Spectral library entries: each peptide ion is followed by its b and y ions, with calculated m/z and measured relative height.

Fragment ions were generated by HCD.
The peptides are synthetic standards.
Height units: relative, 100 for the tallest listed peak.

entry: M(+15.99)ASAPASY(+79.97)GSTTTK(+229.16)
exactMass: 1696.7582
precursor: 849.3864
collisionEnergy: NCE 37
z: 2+
|m/z|Intensität|Zuordnung|
|---|---|---|
|219.080|100|b2|
|306.112|25|b3|
|376.276|54|y1|
|377.149|9|b4|
|477.323|50|y2|
|577.271|7|y8²⁺|
|578.371|34|y3|
|661.316|32|y10²⁺|
|679.419|25|y4|
|766.451|20|y5|
|823.472|55|y6|
|1066.502|9|y7|
|1153.534|17|y8|
|1321.624|15|y10|

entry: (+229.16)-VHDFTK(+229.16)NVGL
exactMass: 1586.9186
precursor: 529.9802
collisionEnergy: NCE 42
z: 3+
|m/z|Intensität|Zuordnung|
|---|---|---|
|132.102|5|y1|
|189.123|6|y2|
|233.652|58|b2²⁺|
|291.166|100|b3²⁺|
|329.239|39|b1|
|364.700|18|b4²⁺|
|415.224|7|b5²⁺|
|466.298|28|b2|
|581.324|49|b3|
|593.853|11|b6²⁺|
|650.874|14|b7²⁺|
|700.409|2|b8²⁺|
|728.393|5|b4|
|728.919|1|b9²⁺|
|759.493|3|y5|
|829.441|2|b5|
|860.540|2|y6|

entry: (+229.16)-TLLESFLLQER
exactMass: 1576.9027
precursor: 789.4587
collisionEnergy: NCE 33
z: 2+
|m/z|Intensität|Zuordnung|
|---|---|---|
|175.119|100|y1|
|304.162|11|y2|
|331.218|84|b1|
|432.220|13|y3|
|444.302|70|b2|
|545.304|15|y4|
|557.386|46|b3|
|658.388|10|y5|
|686.429|44|b4|
|773.461|27|b5|
|805.457|10|y6|
|892.489|39|y7|
|920.529|30|b6|
|1021.531|27|y8|
|1033.613|34|b7|
|1134.615|23|y9|
|1146.697|17|b8|
|1247.699|22|y10|
|1274.756|7|b9|
|1403.798|9|b10|

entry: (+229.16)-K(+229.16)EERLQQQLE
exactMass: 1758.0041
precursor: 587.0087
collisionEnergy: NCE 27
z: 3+
|m/z|Intensität|Zuordnung|
|---|---|---|
|148.060|62|y1|
|261.145|59|y2|
|294.218|12|b1²⁺|
|358.739|38|b2²⁺|
|389.203|6|y3|
|423.260|9|b3²⁺|
|501.311|41|b4²⁺|
|557.853|12|b5²⁺|
|621.882|26|b6²⁺|
|685.911|32|b7²⁺|
|749.941|100|b8²⁺|
|806.483|32|b9²⁺|
|1043.548|3|y8|

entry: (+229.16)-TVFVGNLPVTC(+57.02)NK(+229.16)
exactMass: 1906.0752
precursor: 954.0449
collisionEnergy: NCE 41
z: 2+
|m/z|Intensität|Zuordnung|
|---|---|---|
|331.218|100|b1|
|376.276|30|y1|
|430.286|95|b2|
|490.319|21|y2|
|577.355|90|b3|
|650.349|22|y3|
|676.423|29|b4|
|733.445|28|b5|
|751.397|35|y4|
|847.488|51|b6|
|850.465|4|y5|
|947.518|40|y6|
|960.572|12|b7|
|1060.602|4|y7|
|1156.693|1|b9|
|1174.645|1|y8|
|1231.667|4|y9|
|1330.735|1|y10|

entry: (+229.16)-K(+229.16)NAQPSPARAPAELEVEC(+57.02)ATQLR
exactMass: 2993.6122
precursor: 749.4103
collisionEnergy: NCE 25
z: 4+
|m/z|Intensität|Zuordnung|
|---|---|---|
|175.119|11|y1|
|288.203|3|y2|
|294.218|6|b1²⁺|
|351.239|3|b2²⁺|
|374.692|6|y6²⁺|
|386.758|17|b3²⁺|
|450.787|100|b4²⁺|
|470.286|3|b9³⁺|
|488.748|3|y8²⁺|
|493.965|6|b10³⁺|
|517.309|8|y4|
|542.829|11|b6²⁺|
|588.346|8|y5|
|593.009|28|b13³⁺|
|630.704|14|b14³⁺|
|673.718|42|b15³⁺|
|699.025|3|y19³⁺|
|706.741|36|b16³⁺|
|748.377|19|y6|
|803.098|8|b18³⁺|
|826.777|6|b19³⁺|
|860.460|8|b20³⁺|
|877.420|19|y7|
|889.010|3|b13²⁺|
|900.567|3|b4|
|903.146|3|b21³⁺|
|940.841|6|b22³⁺|
|945.552|6|b14²⁺|
|955.991|8|y17²⁺|
|976.488|11|y8|
|1010.073|11|b15²⁺|
|1048.034|61|y19²⁺|
|1059.607|3|b16²⁺|
|1105.531|6|y9|
|1218.615|6|y10|

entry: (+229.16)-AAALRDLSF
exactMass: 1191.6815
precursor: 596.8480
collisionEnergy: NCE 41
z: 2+
|m/z|Intensität|Zuordnung|
|---|---|---|
|166.086|25|y1|
|253.118|22|y2|
|301.207|25|b1|
|356.737|14|b5²⁺|
|372.244|34|b2|
|414.250|71|b6²⁺|
|443.282|100|b3|
|470.793|8|b7²⁺|
|514.309|14|b8²⁺|
|556.366|51|b4|
|637.330|6|y5|
|750.414|6|y6|
|821.452|9|y7|
|827.494|4|b6|
|892.489|24|y8|
|1027.610|1|b8|

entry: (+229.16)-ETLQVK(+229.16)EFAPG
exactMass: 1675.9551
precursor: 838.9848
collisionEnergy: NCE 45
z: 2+
|m/z|Intensität|Zuordnung|
|---|---|---|
|173.092|45|y2|
|244.129|5|y3|
|359.213|100|b1|
|460.260|90|b2|
|488.787|17|y7²⁺|
|573.345|56|b3|
|579.368|18|b6²⁺|
|643.890|16|b7²⁺|
|701.403|84|b4|
|800.472|25|b5|
|801.469|25|b10²⁺|
|976.567|6|y7|
|1104.625|6|y8|

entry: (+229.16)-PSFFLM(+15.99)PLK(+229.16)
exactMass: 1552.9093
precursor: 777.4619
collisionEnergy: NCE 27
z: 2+
|m/z|Intensität|Zuordnung|
|---|---|---|
|376.276|88|y1|
|414.255|28|b2|
|489.360|10|y2|
|561.323|62|b3|
|586.413|100|y3|
|708.392|51|b4|
|733.448|38|y4|
|821.476|44|b5|
|846.532|30|y5|
|968.511|52|b6|
|993.600|22|y6|
|1178.648|22|b8|

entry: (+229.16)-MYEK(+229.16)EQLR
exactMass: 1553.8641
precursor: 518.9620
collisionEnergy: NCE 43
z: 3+
|m/z|Intensität|Zuordnung|
|---|---|---|
|175.119|100|y1|
|288.203|11|y2|
|361.211|34|b1|
|416.262|25|y3|
|451.785|16|y5²⁺|
|505.791|47|b4²⁺|
|516.306|6|y6²⁺|
|524.274|23|b2|
|545.304|7|y4|
|570.312|51|b5²⁺|
|597.838|22|y7²⁺|
|634.341|31|b6²⁺|
|653.317|20|b3|
|690.883|16|b7²⁺|
|1031.605|1|y6|
|1194.668|2|y7|

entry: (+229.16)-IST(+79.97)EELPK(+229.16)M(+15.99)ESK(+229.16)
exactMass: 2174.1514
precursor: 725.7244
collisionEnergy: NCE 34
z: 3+
|m/z|Intensität|Zuordnung|
|---|---|---|
|343.254|100|b1|
|376.276|43|y1|
|430.286|37|b2|
|463.308|44|y2|
|548.825|2|y5²⁺|
|592.350|23|y3|
|597.352|99|y6²⁺|
|611.300|6|b3|
|653.894|36|y7²⁺|
|718.415|24|y8²⁺|
|739.386|7|y4|
|740.343|11|b4|
|782.936|39|y9²⁺|
|869.385|27|b5|
|982.470|19|b6|
|1193.696|4|y6|